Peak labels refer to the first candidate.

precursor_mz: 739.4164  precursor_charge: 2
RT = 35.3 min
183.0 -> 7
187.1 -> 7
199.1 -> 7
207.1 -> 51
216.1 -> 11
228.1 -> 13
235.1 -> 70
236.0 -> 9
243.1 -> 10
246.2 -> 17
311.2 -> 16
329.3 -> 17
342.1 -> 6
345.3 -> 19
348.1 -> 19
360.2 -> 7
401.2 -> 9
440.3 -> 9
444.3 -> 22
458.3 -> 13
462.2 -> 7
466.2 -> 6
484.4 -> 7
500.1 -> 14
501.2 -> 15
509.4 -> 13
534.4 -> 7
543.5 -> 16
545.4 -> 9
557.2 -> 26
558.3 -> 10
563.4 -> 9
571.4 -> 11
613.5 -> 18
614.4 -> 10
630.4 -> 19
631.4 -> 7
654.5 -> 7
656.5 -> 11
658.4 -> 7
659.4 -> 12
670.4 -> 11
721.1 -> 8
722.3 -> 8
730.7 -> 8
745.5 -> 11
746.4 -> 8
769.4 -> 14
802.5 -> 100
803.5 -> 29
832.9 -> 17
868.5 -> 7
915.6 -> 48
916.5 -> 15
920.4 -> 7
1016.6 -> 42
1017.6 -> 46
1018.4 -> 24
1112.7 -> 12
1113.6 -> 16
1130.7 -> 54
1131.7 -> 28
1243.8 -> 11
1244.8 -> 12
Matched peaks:
246.2 y_2 +VK
345.3 y_3 +V
444.3 y_4 +V
543.5 y_5 +V
630.4 y_6 +S
745.5 y_7 +D
802.5 y_8 +G
915.6 y_9 +L
458.3 y_9++
1016.6 y_10 +T
1130.7 y_11 +N
1243.8 y_12 +L
235.1 b_2 +AY
348.1 b_3 +L
462.2 b_4 +N
563.4 b_5 +T
228.1 y_2-H2O
1112.7 y_11-H2O
1113.6 y_11-NH3
545.4 b_5-H2O
658.4 b_6-H2O
659.4 b_6-NH3
1017.6 b_10-NH3
207.1 a_2
631.4 y_6 iso1
803.5 y_8 iso1
916.5 y_9 iso1
1018.4 b_10-NH3 iso1
1131.7 y_11 iso1
Best hit: AYLNTLGDSVVVVK
Posterior probability: 0.99
Also possible: none
Calculated monoisotopic mass: 1476.8188 Da; Precursor error: -0.4 ppm; Bonds covered: 11 of 13; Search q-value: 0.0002; Neutral mass: 1476.818 Da; Residues whose order the peaks leave open: A1-Y2, V13-K14

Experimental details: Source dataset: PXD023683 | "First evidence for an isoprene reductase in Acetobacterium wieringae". Recorded for this sample: organism: enrichment culture (Acetobacterium wieringae and Comamonas sp.); material: cells; medium: H2/bicarbonate minimal medium; treatment: no isoprene; time: 10 days. The proteins underwent trypsin digestion. Note that the data were acquired on Orbitrap Fusion Lumos with HCD fragmentation. MS2 resolution: low (0.5 m/z tolerance).